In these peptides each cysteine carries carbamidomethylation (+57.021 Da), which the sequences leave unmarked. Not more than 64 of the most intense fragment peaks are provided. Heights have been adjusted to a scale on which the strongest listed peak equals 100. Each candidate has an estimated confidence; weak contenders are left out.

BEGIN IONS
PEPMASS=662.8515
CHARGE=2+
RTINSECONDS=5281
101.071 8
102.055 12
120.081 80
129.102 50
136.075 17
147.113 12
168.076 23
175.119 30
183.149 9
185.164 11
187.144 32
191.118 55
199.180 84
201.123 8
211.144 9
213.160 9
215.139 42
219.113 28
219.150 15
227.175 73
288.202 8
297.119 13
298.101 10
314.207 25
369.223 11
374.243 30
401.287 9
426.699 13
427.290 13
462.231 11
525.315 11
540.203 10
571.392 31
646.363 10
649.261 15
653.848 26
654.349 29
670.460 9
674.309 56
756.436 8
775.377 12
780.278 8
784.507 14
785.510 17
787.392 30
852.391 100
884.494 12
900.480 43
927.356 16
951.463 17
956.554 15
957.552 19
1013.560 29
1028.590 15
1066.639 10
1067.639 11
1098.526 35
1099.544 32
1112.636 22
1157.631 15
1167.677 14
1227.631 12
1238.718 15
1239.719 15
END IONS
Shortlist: {"IIFVPCYLDGK": 0.90}
Modifications: only the fixed ones; Bonds covered: 4 of 10; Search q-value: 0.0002; Observed mass: 1323.688 Da; Order not shown by the fragments: P5-G10
Peak assignments:
120.081,Imm-F
129.102,y1-H2O
136.075,Imm-Y
147.113,y1
199.180,a2
227.175,b2
374.243,b3
426.699,y7²⁺
649.261,PCYLD internal
653.848,p-H2O²⁺
654.349,p-H2O²⁺ M+1
852.391,y7
951.463,y8
1098.526,y9

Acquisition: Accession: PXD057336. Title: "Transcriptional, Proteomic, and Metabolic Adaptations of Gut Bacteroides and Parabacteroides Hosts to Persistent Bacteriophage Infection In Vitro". Digestion protease: trypsin. Run on Orbitrap Exploris 480, fragmented with HCD.